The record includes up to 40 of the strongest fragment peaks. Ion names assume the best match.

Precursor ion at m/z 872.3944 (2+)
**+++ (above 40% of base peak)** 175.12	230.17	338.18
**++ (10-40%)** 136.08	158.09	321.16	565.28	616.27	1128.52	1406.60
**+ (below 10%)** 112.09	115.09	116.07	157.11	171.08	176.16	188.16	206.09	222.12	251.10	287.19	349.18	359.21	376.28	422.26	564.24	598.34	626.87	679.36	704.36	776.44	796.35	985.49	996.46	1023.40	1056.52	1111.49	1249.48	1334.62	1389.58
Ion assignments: 175.12 is y1 +R, 338.18 is y2 +Y, 616.27 is y4 +YD, 1023.40 is y7 +YED, 287.19 is b1 +(tmt)-G, 565.28 is b3 +YD, 1128.52 is b7, 1406.60 is b9 +YD, 157.11 is y1-H2O, 158.09 is y1-NH3, 321.16 is y2-NH3, 704.36 is b4-NH3, 996.46 is b6-NH3, 1111.49 is b7-NH3, 1389.58 is b9-NH3, 422.26 is a2, 564.24 is int DRYE, 112.09 is R-NH3 immonium, 136.08 is Y immonium, 230.17 is cleaved tag
Likeliest peptide: (tmt)-GYDRYEDYDYR, probability 0.99
PTMs: a TMT 6/10/11-plex tag on the N-terminus
Monoisotopic mass: 1742.7739 Da
Matched intensity: 75%
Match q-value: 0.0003
From protein: Transformer-2 protein homolog alpha (TRA2A, Q13595)
Precursor neutral mass: 1742.774 Da
Order taken from the database: Y2-D3, Y5-D7, Y8-D9

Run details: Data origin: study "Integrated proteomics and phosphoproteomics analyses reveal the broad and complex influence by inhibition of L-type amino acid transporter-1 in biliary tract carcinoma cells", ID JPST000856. This sample is of Homo sapiens origin. Sample conditions: strain: KKU-213; material: biliary tract cancer cells; extract: whole proteome. The proteins had been digested by trypsin. What were the spectra measured on? Q Exactive.